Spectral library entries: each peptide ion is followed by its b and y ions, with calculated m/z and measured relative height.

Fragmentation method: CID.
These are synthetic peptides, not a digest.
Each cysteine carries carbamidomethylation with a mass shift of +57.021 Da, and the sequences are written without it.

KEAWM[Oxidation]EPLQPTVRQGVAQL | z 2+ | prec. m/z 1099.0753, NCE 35
[487.287, 4] [y5]
[515.261, 4] [b4]
[598.841, 2] [y11++]
[615.346, 4] [y6]
[771.447, 20] [y7]
[791.339, 14] [b6]
[791.906, 4] [b13++]
[855.935, 4] [b14++]
[870.516, 6] [y8]
[884.446, 4] [b15++]
[888.392, 4] [b7]
[933.980, 16] [b16++]
[934.988, 4] [y16++]
[969.499, 18] [b17++]
[970.507, 2] [y17++]
[971.563, 6] [y9]
[1001.476, 20] [b8]
[1033.528, 48] [b18++]
[1035.028, 10] [y18++]
[1068.616, 100] [y10]
[1129.535, 24] [b9]
[1196.675, 10] [y11]
[1309.759, 2] [y12]
[1406.811, 58] [y13]
[1426.703, 8] [b12]
[1535.854, 12] [y14]
[1682.889, 4] [y15]

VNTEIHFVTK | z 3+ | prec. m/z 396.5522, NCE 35
[214.119, 14] [b2]
[248.160, 1] [y2]
[315.166, 1] [b3]
[316.182, 2] [y5++]
[347.229, 2] [y3]
[372.724, 26] [y6++]
[437.245, 3] [y7++]
[444.209, 2] [b4]
[487.769, 100] [y8++]
[494.297, 4] [y4]
[544.790, 68] [y9++]
[631.356, 2] [y5]
[744.440, 3] [y6]

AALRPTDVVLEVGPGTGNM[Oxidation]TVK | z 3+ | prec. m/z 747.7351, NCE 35
[347.229, 2] [y3]
[412.267, 3] [b4]
[460.729, 43] [y9++]
[462.269, 5] [b9++]
[489.240, 22] [y10++]
[494.264, 2] [y4]
[518.811, 12] [b10++]
[538.774, 11] [y11++]
[583.332, 42] [b11++]
[603.295, 5] [y12++]
[608.307, 5] [y5]
[610.367, 3] [b6]
[632.867, 32] [b12++]
[659.837, 3] [y13++]
[661.377, 100] [b13++]
[665.329, 24] [y6]
[709.371, 2] [y14++]
[709.904, 5] [b14++]
[725.394, 6] [b7]
[738.414, 14] [b15++]
[766.376, 9] [y7]
[788.938, 25] [b16++]
[816.419, 1] [y16++]
[817.449, 4] [b17++]
[823.398, 4] [y8]
[824.462, 5] [b8]
[866.943, 1] [y17++]
[874.471, 5] [b18++]
[915.469, 2] [y18++]
[920.451, 70] [y9]
[923.531, 12] [b9]
[947.988, 6] [b19++]
[977.472, 49] [y10]
[993.520, 2] [y19++]
[998.512, 7] [b20++]
[1036.615, 7] [b10]
[1048.046, 40] [b21++]
[1050.062, 2] [y20++]
[1076.541, 8] [y11]
[1165.658, 11] [b11]
[1205.583, 2] [y12]
[1264.726, 10] [b12]
[1321.747, 15] [b13]

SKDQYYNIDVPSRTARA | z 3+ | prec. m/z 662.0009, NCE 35
[216.134, 3] [b2]
[331.161, 2] [b3]
[379.717, 3] [y7++]
[429.251, 100] [y8++]
[486.765, 3] [y9++]
[543.307, 1] [y10++]
[600.328, 5] [y11++]
[622.283, 2] [b5]
[681.860, 12] [y12++]
[763.392, 14] [y13++]
[785.346, 1] [b6]
[827.421, 35] [y14++]
[857.495, 4] [y8]
[884.934, 43] [y15++]
[899.389, 1] [b7]
[1127.500, 21] [b9]

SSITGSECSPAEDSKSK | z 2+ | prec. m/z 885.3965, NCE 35
[288.155, 4] [b3]
[362.240, 4] [y3]
[389.203, 4] [b4]
[431.219, 8] [y8++]
[449.272, 35] [y4]
[533.257, 4] [b6]
[554.751, 8] [y10++]
[564.299, 35] [y5]
[662.299, 8] [b7]
[662.788, 12] [y12++]
[691.299, 42] [y13++]
[693.341, 17] [y6]
[741.822, 100] [y14++]
[764.378, 8] [y7]
[768.828, 2] [b15++]
[798.365, 52] [y15++]
[812.344, 19] [b16++]
[822.330, 96] [b8]
[861.431, 79] [y8]
[909.362, 2] [b9]
[948.463, 58] [y9]
[1006.415, 8] [b10]
[1077.452, 8] [b11]
[1108.494, 65] [y10]
[1206.494, 8] [b12]
[1237.536, 29] [y11]
[1321.521, 27] [b13]
[1324.568, 27] [y12]
[1381.590, 33] [y13]
[1482.638, 23] [y14]
[1536.648, 17] [b15]
[1623.680, 8] [b16]

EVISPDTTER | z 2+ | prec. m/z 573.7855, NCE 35
[229.118, 9] [b2]
[304.162, 2] [y2]
[342.202, 7] [b3]
[359.672, 14] [y6++]
[403.188, 28] [y7++]
[405.209, 5] [y3]
[429.234, 7] [b4]
[459.730, 16] [y8++]
[506.257, 4] [y4]
[621.284, 3] [y5]
[718.337, 100] [y6]
[805.369, 52] [y7]
[918.453, 22] [y8]

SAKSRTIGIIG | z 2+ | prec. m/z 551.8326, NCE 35
[189.123, 8] [y2]
[359.229, 3] [y4]
[365.235, 1] [y7++]
[372.722, 5] [b7++]
[374.203, 1] [b4]
[401.233, 3] [b8++]
[457.775, 78] [b9++]
[472.798, 21] [y9++]
[508.317, 2] [y10++]
[514.317, 100] [b10++]
[530.305, 4] [b5]
[631.352, 2] [b6]
[729.462, 3] [y7]
[744.436, 13] [b7]
[801.458, 6] [b8]
[816.494, 13] [y8]
[914.542, 33] [b9]
[944.589, 2] [y9]

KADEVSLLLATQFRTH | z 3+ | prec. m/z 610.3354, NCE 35
[395.204, 15] [y6++]
[413.226, 15] [y3]
[428.742, 10] [b8++]
[430.722, 10] [y7++]
[444.209, 5] [b4]
[485.284, 10] [b9++]
[487.264, 10] [y8++]
[520.803, 10] [b10++]
[543.277, 15] [b5]
[560.294, 60] [y4]
[571.327, 20] [b11++]
[600.348, 5] [y10++]
[630.309, 10] [b6]
[643.864, 10] [y11++]
[688.353, 40] [y5]
[693.399, 20] [y12++]
[708.890, 10] [b13++]
[743.393, 30] [b7]
[757.920, 20] [y13++]
[786.941, 35] [b14++]
[789.400, 65] [y6]
[815.433, 45] [y14++]
[837.465, 45] [b15++]
[850.952, 100] [y15++]
[856.477, 55] [b8]
[860.437, 45] [y7]
[969.562, 20] [b9]
[973.521, 15] [y8]
[1040.599, 10] [b10]

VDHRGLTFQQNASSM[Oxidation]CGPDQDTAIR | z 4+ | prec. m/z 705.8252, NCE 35
[288.203, 5] [y2]
[309.500, 1] [b8+++]
[339.688, 3] [b6++]
[352.162, 2] [b3]
[359.240, 7] [y3]
[390.212, 2] [b7++]
[409.704, 2] [y7++]
[432.886, 1] [b11+++]
[458.230, 51] [y8++]
[460.288, 29] [y4]
[463.746, 3] [b8++]
[485.576, 5] [b13+++]
[486.741, 17] [y9++]
[508.263, 3] [b4]
[514.587, 4] [b14+++]
[527.775, 6] [b9++]
[563.599, 6] [b15+++]
[565.284, 4] [b5]
[566.756, 23] [y10++]
[575.315, 37] [y5]
[591.804, 11] [b10++]
[616.942, 10] [b16+++]
[635.949, 21] [b17+++]
[640.274, 16] [y11++]
[648.826, 16] [b11++]
[668.300, 17] [b18+++]
[678.368, 27] [b6]
[683.790, 14] [y12++]
[684.344, 50] [b12++]
[727.306, 3] [y13++]
[727.860, 24] [b13++]
[749.329, 43] [b20+++]
[762.825, 19] [y14++]
[771.376, 18] [b14++]
[779.416, 7] [b7]
[787.671, 14] [b21+++]
[818.400, 17] [y7]
[819.846, 10] [y15++]
[821.354, 18] [b22+++]
[823.713, 6] [y22+++]
[844.894, 67] [b15++]
[882.727, 9] [b24+++]
[883.875, 37] [y16++]
[907.742, 6] [y24+++]
[915.453, 72] [y8]
[924.909, 44] [b16++]
[926.484, 24] [b8]
[947.905, 2] [y17++]
[953.420, 100] [b17++]
[972.474, 19] [y9]
[1001.947, 3] [b18++]
[1021.439, 1] [y18++]
[1054.543, 2] [b9]
[1059.460, 11] [b19++]
[1071.963, 1] [y19++]
[1123.489, 3] [b20++]
[1132.505, 8] [y10]
[1157.015, 4] [y21++]
[1267.045, 7] [b23++]

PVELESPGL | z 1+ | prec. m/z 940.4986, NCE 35
[286.176, 4] [y3]
[326.171, 12] [b3]
[373.208, 6] [y4]
[439.255, 14] [b4]
[502.251, 1] [y5]
[568.298, 29] [b5]
[615.335, 4] [y6]
[655.330, 100] [b6]
[744.377, 3] [y7]
[752.383, 7] [b7]
[809.404, 10] [b8]

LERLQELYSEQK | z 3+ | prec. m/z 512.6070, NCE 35
[243.134, 5] [b2]
[246.127, 2] [y4++]
[275.171, 5] [y2]
[320.692, 9] [b5++]
[327.658, 14] [y5++]
[384.200, 10] [y6++]
[385.214, 28] [b6++]
[399.235, 6] [b3]
[404.214, 5] [y3]
[441.756, 63] [b7++]
[448.722, 4] [y7++]
[491.246, 47] [y4]
[523.287, 11] [b8++]
[566.803, 4] [b9++]
[631.325, 5] [b10++]
[640.378, 10] [b5]
[647.344, 13] [y10++]
[654.309, 100] [y5]
[695.354, 5] [b11++]
[711.865, 12] [y11++]
[767.393, 17] [y6]
[769.420, 25] [b6]
[882.504, 10] [b7]
[896.436, 9] [y7]

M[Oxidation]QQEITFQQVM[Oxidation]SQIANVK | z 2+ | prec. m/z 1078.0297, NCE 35
[360.224, 14] [y3]
[404.160, 9] [b3]
[431.261, 35] [y4]
[503.273, 2] [y9++]
[533.202, 25] [b4]
[544.345, 25] [y5]
[631.332, 2] [y11++]
[646.286, 36] [b5]
[672.404, 8] [y6]
[704.866, 2] [y12++]
[747.334, 14] [b6]
[755.390, 2] [y13++]
[759.436, 40] [y7]
[876.453, 19] [y15++]
[894.403, 21] [b7]
[906.471, 60] [y8]
[940.483, 15] [y16++]
[1004.512, 33] [y17++]
[1005.540, 100] [y9]
[1022.461, 27] [b8]
[1133.598, 55] [y10]
[1150.520, 16] [b9]
[1249.588, 30] [b10]
[1261.657, 63] [y11]
[1396.624, 21] [b11]
[1408.725, 34] [y12]
[1483.656, 4] [b12]
[1509.773, 74] [y13]
[1611.714, 12] [b13]
[1622.857, 16] [y14]
[1724.798, 19] [b14]
[1751.900, 9] [y15]
[1795.835, 13] [b15]
[1879.958, 2] [y16]
[1909.878, 3] [b16]

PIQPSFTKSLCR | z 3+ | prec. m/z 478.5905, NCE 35
[211.144, 27] [b2]
[332.184, 3] [y5++]
[335.150, 7] [y2]
[339.203, 27] [b3]
[382.708, 7] [y6++]
[448.234, 10] [y3]
[450.253, 3] [b8++]
[456.242, 7] [y7++]
[499.758, 10] [y8++]
[535.266, 33] [y4]
[548.284, 100] [y9++]
[612.314, 87] [y10++]
[663.361, 7] [y5]
[668.856, 43] [y11++]
[670.356, 10] [b6]
[764.408, 3] [y6]
[771.404, 7] [b7]